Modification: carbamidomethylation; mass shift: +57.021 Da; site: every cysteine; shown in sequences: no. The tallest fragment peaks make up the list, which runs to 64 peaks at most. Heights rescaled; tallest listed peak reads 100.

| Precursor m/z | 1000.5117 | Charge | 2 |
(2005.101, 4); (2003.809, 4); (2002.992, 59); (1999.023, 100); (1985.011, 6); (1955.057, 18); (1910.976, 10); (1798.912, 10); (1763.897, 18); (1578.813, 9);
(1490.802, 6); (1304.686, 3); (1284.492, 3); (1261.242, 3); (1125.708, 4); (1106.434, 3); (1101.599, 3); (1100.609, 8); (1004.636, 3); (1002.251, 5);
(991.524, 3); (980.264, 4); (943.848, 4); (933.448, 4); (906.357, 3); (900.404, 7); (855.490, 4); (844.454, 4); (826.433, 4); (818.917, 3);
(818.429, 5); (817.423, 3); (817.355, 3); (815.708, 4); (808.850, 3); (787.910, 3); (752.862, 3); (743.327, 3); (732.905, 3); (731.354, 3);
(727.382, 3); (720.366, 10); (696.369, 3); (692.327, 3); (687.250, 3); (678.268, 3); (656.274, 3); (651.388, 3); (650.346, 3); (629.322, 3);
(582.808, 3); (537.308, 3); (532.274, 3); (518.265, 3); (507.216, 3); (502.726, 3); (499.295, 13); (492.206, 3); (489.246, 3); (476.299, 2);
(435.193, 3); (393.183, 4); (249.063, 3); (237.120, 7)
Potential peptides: {"DKHPELPLAVYQVSGEFA": 0.85}
Modifications: none | Elemental formula: C92H138N22O28 | Monoisotopic mass: 1999.0051 Da | Precursor error: +1.9 ppm | Backbone bonds with an ion: 7 of 17 | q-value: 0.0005 | Measured neutral mass: 1999.009 Da | Residues the ladder does not order: D1-L6, L8-V10, Y11-Q12, S14-E16
Explained peaks: b16 1763.897, b17 1910.976, b6 720.366, b10 1100.609, y8 900.404, y2 237.120, b13 1490.802, b7 817.423, b12^2 696.369, y5-H2O 492.206

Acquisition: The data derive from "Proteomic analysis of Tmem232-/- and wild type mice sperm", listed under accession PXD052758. The biological source of the sample is Mus musculus. The sample: material: sperm from caudal epididymis; time: 8 weeks old; multiplexed genotypes: Tmem232 knockout and wild type. The peptides come from proteins digested with trypsin. Acquisition was done on timsTOF Pro. Charge deconvolution was applied to those fragments whose charge was readable.